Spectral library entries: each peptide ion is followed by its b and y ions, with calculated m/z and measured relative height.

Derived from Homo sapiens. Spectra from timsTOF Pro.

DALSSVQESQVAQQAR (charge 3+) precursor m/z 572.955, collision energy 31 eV
- 300.155 <6523> b3
- 374.215 <5796> y3
- 502.273 <4397> y4
- 573.288 <3479> b6
- 573.310 <10000> y5
- 672.379 <2898> y6
- 800.437 <2561> y7
- 887.469 <4541> y8
- 917.421 <2561> b9
- 1016.512 <2416> y9

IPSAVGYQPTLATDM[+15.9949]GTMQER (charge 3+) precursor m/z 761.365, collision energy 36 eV
- 298.176 <2174> b3
- 304.162 <2473> y2
- 369.213 <5732> b4
- 432.220 <3640> y3
- 468.282 <4375> b5
- 525.303 <2174> b6
- 542.724 <1711> y9++
- 563.261 <3506> y4
- 578.242 <2961> y10++
- 634.784 <3586> y11++
- 664.308 <3289> y5
- 685.308 <1141> y12++
- 688.366 <4890> b7
- 721.330 <9619> y6
- 733.834 <3613> y13++
- 816.425 <10000> b8
- 868.365 <4265> y7
- 913.478 <951> b9
- 983.392 <5000> y8
- 1014.525 <4946> b10
- 1084.440 <6060> y9
- 1085.001 <272> y20++
- 1127.609 <326> b11
- 1155.477 <4021> y10
- 1198.647 <2908> b12
- 1268.561 <1766> y11
- 1466.661 <1549> y13

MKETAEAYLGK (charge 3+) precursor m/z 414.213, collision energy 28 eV
- 204.134 <9932> y2
- 317.218 <6133> y3
- 389.185 <3066> b3
- 480.282 <5332> y4
- 490.233 <6533> b4
- 551.319 <6465> y5
- 555.295 <10000> y10++
- 561.270 <4333> b5
- 680.361 <3333> y6
- 690.313 <3000> b6
- 751.398 <3733> y7
- 761.350 <5400> b7

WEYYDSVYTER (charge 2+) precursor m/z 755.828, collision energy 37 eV
- 304.162 <5273> y2
- 316.129 <4182> b2
- 405.209 <5757> y3
- 479.193 <4607> b3
- 568.273 <10000> y4
- 642.256 <4485> b4
- 667.341 <3757> y5
- 754.373 <5879> y6
- 869.400 <5576> y7
- 1032.463 <9214> y8
- 1195.527 <6426> y9
- 1324.569 <4182> y10